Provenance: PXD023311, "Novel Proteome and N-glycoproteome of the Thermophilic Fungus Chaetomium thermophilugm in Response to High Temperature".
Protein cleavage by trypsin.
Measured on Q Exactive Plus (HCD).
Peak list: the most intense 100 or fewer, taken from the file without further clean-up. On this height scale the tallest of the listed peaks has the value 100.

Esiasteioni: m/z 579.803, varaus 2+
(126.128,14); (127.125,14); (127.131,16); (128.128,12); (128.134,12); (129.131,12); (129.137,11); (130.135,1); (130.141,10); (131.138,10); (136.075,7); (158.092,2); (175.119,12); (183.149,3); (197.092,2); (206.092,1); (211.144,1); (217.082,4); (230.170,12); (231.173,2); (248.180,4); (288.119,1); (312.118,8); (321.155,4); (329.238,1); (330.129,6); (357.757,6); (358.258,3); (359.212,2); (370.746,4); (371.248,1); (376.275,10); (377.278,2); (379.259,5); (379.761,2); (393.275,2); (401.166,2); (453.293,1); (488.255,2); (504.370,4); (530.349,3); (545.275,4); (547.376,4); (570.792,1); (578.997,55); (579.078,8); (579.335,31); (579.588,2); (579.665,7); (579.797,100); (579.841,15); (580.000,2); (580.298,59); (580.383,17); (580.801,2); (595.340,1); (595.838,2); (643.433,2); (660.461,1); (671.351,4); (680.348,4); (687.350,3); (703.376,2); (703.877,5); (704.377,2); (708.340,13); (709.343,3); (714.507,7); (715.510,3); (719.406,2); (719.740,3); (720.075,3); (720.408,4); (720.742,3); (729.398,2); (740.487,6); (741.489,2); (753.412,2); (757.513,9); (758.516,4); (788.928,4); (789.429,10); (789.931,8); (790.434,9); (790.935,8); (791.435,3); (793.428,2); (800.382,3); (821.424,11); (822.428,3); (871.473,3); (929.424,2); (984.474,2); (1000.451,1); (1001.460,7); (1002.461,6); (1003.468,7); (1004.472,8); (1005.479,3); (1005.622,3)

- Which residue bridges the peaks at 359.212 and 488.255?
  The spacing of 129.043 matches glutamate (E), whose residue mass is 129.043.

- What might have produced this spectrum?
  [+229.1629]-EEGYLYR
Match probability: 99%
Other contenders: -

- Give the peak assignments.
  reporter 126.128, reporter 127.125, reporter 127.131, reporter 128.128, reporter 128.134, reporter 129.131, reporter 129.137, reporter 130.135, reporter 130.141, reporter 131.138, imm Y 136.075, y1-NH3 158.092, y1 175.119, tag ion 230.170, tag ion 13C 231.173, y2-NH3 321.155, b1 359.212, b2 488.255, b3 545.275, precursor-H2O++ 570.792, y5 671.351, a4 680.348, b4 708.340, b4 13C 709.343, a5 793.428, b5 821.424, b5 13C 822.428

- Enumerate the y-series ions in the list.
  y1 and y5.

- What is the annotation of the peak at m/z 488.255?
  The ion at m/z 488.255 is b2, corresponding to the first 2 residues (EE), charge 1+.